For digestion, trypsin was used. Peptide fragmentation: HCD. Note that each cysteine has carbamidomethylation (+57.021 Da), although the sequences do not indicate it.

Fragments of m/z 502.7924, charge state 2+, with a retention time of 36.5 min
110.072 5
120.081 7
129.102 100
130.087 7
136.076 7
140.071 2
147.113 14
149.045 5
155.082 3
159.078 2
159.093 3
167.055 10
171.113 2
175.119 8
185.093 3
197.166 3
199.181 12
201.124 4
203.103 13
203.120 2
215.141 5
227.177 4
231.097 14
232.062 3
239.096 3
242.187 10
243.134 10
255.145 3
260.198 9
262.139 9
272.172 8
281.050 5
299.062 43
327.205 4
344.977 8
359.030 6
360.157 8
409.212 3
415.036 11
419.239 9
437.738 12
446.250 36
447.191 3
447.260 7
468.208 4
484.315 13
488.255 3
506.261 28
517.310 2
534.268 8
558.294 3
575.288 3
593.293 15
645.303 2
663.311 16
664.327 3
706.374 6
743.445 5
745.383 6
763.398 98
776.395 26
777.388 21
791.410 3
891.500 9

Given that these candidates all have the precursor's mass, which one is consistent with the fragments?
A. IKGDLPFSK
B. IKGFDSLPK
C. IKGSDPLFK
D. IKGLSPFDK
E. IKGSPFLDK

Best fit: D
Matched fragment ions of the b and y series: 6 for A, 6 for B, 6 for C, 11 for D and 8 for E.

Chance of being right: 99%
Matched peaks: 147.113 y1, 262.139 y2, 409.212 y3, 506.261 y4, 593.293 y5, 706.374 y6, 763.398 y7, 891.500 y8, 446.250 y8^2, 242.187 b2, 743.445 b7, 129.102 y1-18, 130.087 y1-17, 488.255 y4-18, 575.288 y5-18, 745.383 y7-18, 437.738 y8-17^2, 360.157 PFD internal, 447.191 SPFD internal, 120.081 imm(F)